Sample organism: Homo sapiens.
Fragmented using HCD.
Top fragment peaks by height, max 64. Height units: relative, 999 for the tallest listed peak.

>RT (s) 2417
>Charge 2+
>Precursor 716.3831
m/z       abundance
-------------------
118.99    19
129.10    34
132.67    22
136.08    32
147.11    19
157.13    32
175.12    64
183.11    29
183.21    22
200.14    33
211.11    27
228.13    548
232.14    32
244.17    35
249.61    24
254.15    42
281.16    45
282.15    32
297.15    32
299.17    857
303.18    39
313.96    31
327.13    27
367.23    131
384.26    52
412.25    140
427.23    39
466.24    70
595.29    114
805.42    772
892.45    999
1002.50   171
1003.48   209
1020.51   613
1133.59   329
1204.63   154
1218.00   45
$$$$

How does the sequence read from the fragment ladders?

The precursor is at m/z 716.3831, its charge is 2+, and its neutral mass is 1430.752 Da.

y-ion ladder, read starting at the C-terminus, from H2O plus a proton (19.018):
y1 175.12: +156.10 = R
y2 303.18: +128.06 = Q
y3 466.24: +163.06 = Y
y4 595.29: +129.05 = E
y6 805.42: +210.13 = perhaps L/I + P (order unknown)
y7 892.45: +87.03 = S
y8 1020.51: +128.06 = Q
y9 1133.59: +113.08 = L/I
y10 1204.63: +71.04 = A
The gap from the last y ion to the whole peptide (MH+) is 227.13, which corresponds to perhaps A + R, or L/I + N, or Q + V (order unknown)

b series, N-terminal residue first, counted from a proton (1.007):
b2 228.13: +227.12 = perhaps A + R, or L/I + N, or Q + V (order unknown)
b3 299.17: +71.04 = A
b4 412.25: +113.08 = L/I

Combined: <gap 227.12>ALQS<gap 210.13>EYQR. These steps give only the mass of each gap. Any L could be I.

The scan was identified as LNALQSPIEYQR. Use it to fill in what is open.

Gap 227.12 -> LN (227.127)
Gap 210.13 -> PI (210.137)
Calculated mass 1430.752 Da; observed 1430.752 Da.

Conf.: confident
Peaks accounted for: 136.08: imm. Y, 175.12: y1, 200.14: a2, 211.11: b2-NH3, 228.13: b2, 281.16: b3-H2O, 282.15: b3-NH3, 299.17: b3, 303.18: y2, 384.26: a4, 412.25: b4, 427.23: int. NALQ, 466.24: y3, 595.29: y4, 805.42: y6, 892.45: y7, 1002.50: y8-H2O, 1003.48: y8-NH3, 1020.51: y8, 1133.59: y9, 1204.63: y10